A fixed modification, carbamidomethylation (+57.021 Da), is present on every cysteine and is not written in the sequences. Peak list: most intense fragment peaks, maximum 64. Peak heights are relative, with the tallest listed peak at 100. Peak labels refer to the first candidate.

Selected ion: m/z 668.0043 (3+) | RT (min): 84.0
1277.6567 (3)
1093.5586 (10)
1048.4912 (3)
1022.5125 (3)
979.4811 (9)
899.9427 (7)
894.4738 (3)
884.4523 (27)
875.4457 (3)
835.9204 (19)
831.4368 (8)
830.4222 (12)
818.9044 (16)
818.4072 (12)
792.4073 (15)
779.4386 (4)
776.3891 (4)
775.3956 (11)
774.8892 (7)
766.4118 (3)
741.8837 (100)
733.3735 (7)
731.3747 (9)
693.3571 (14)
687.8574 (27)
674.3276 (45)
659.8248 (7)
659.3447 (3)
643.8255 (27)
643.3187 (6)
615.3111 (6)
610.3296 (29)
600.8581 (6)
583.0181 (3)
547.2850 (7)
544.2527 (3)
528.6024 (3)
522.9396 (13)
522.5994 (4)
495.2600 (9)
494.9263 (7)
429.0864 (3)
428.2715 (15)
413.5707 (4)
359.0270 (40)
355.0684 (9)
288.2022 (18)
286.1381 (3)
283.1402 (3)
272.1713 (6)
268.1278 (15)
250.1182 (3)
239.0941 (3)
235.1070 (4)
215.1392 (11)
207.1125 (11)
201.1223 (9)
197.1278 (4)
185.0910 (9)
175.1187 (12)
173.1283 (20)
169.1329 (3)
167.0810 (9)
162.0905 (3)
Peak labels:
- 175.1187: y_1
- 207.1125: a_2
- 235.1070: b_2
- 268.1278: int(PST-H2O)
- 272.1713: y_2
- 286.1381: int(PST)
- 428.2715: y_3
- 615.3111: y_11²⁺
- 643.8255: y_12²⁺
- 693.3571: y_13²⁺
- 733.3735: y_14-NH3²⁺
- 741.8837: y_14²⁺
- 792.4073: y_15²⁺
- 835.9204: y_16²⁺
- 875.4457: y_17-H2O²⁺
- 884.4523: y_17²⁺
ID: FSPSTPVGGSIQAETDRPR (confident)
Precursor error: -0.2 ppm; Explained intensity: 39%; Species: Mus musculus; Order not fixed by the main ion series: F1-S2, G9-D16

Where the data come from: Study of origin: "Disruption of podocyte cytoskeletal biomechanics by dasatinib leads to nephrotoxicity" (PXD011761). The sample was obtained from Mus musculus. Experimental condition: strain: conditionally immortalized mouse podocyte line; material: differentiated podocytes (cultured cells); treatment: dasatinib; dose: 2 µM; time: 1 h treatment; extract: phosphotyrosine immunoprecipitation, in-gel trypsin digest. Proteins were cut into peptides with trypsin. Analysis was carried out on Q Exactive.